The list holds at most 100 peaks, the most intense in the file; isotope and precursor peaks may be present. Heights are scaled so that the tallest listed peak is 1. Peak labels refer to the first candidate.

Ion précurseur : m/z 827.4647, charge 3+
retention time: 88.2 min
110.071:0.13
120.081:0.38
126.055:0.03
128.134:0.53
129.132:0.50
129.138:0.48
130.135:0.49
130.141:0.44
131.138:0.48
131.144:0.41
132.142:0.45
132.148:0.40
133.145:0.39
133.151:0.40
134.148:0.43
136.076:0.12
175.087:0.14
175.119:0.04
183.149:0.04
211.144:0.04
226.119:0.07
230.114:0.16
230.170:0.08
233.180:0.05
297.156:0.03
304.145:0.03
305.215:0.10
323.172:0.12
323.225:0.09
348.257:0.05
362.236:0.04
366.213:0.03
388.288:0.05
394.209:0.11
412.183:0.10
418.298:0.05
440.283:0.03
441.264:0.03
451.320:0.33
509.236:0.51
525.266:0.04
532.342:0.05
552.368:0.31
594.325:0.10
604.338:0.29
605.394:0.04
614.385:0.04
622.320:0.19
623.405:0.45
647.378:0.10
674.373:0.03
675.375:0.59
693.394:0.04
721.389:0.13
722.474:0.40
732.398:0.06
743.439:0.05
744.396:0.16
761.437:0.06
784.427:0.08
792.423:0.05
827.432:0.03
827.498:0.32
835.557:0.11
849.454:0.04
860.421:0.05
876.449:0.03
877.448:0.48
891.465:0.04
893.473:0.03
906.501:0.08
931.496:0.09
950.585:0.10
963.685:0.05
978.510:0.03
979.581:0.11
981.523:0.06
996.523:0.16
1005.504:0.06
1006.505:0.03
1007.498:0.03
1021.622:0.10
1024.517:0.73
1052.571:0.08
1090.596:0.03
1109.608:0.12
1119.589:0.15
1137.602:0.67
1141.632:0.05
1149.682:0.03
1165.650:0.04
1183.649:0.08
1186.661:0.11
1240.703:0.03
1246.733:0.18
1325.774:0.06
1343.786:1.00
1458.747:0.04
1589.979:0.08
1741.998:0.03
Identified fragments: 1343.79 = y10, 1024.52 = b6, 1137.60 = b7, 675.38 = b4, 128.13 = reporter ion, 509.24 = int PPQAD, 129.13 = reporter ion, 130.14 = reporter ion, 877.45 = b5, 129.14 = reporter ion, 131.14 = reporter ion, 623.41 = y3, 132.14 = reporter ion, 130.14 = reporter ion, 134.15 = reporter ion, 131.14 = reporter ion, 132.15 = reporter ion, 722.47 = y4, 133.15 = reporter ion, 133.15 = reporter ion, 120.08 = Imm-F, 451.32 = y1, 552.37 = y2, 604.34 = b3, 622.32 = int PPQADI, 1246.73 = y9, 996.52 = a6, 1119.59 = b7-H2O, 1109.61 = a7, 323.17 = int PPQ, 835.56 = y5, 394.21 = int PPQA, 950.59 = y6, 412.18 = int PQAD, 305.22 = tag ion, 1021.62 = y7, 647.38 = a4, 226.12 = int PQ, 1325.77 = y10-H2O, 860.42 = b5-NH3, 605.39 = y3-H2O, 362.24 = b1, 183.15 = int LP-CO, 211.14 = int LP, 849.45 = a5, 525.27 = int PQADI, 1149.68 = y8, 297.16 = int PQA
What it could be:
  (tmtpro)-GQNAW(ox)FLPPQADIVATK(tmtpro) (0.90)
Monoisotopic mass: 2479.3720 Da | Bonds covered: 15 of 16 | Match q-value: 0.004 | Protein: Amino acid transporter heavy chain SLC3A2 (Slc3a2, Q794F9) | Protein's organism: Rattus norvegicus | Measured neutral mass: 2479.372 Da | Order not fixed by the main ion series: Q2-N3

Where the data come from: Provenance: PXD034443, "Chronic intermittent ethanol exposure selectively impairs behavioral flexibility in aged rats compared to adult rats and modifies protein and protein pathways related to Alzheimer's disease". Sample species: Rattus norvegicus. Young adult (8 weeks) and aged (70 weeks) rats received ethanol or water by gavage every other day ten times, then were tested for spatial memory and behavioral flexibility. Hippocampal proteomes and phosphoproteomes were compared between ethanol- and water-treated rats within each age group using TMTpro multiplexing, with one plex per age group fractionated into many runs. Sample conditions: material: hippocampus; time: aged (70 weeks old at start); tmt mix: ethanol gavage and water gavage rats; fraction: 11. Proteins were subjected to digestion with trypsin. Acquisition was done on Q Exactive HF.